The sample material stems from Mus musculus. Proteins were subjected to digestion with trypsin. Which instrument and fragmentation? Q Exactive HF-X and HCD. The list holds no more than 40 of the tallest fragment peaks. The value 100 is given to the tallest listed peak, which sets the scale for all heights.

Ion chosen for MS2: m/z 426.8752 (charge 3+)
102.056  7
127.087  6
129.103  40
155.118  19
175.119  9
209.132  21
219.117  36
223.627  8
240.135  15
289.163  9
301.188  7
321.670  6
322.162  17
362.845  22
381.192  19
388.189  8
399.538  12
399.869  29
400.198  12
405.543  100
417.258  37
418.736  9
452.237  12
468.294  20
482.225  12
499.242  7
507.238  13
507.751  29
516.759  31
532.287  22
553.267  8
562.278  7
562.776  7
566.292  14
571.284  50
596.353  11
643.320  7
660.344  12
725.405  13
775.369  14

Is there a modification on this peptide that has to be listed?
Yes. To report: oxidation on M1.

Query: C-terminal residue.
Lysine [K].

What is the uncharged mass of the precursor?
Mass (neutral) 1277.604 Da, computed as (m/z − 1.00728) × 3.

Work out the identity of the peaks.
417.258 is y4; 209.132 is y4++; 532.287 is y5 +D; 660.344 is y6 +Q; 775.369 is y7 +D; 388.189 is y7++; 452.237 is y8++ +K; 516.759 is y9++ +E; 566.292 is y10++ +V; 129.103 is y1-H2O; 643.320 is y6-NH3; 321.670 is y6-H2O++; 322.162 is y6-NH3++; 507.751 is y9-H2O++; 219.117 is a2; 405.543 is precursor-CH4SO+++; 102.056 is E immonium

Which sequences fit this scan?
M(+15.99)VEKDQDGGRK (confidence 0.99)

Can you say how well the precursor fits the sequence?
The m/z calculates to 426.8751, so the error is +0.3 ppm.

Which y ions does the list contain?
y4, y5, y6, y7, y8, y9 and y10.

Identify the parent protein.
Small ribosomal subunit protein eS19 (Rps19, Q9CZX8), residues 112 to 122.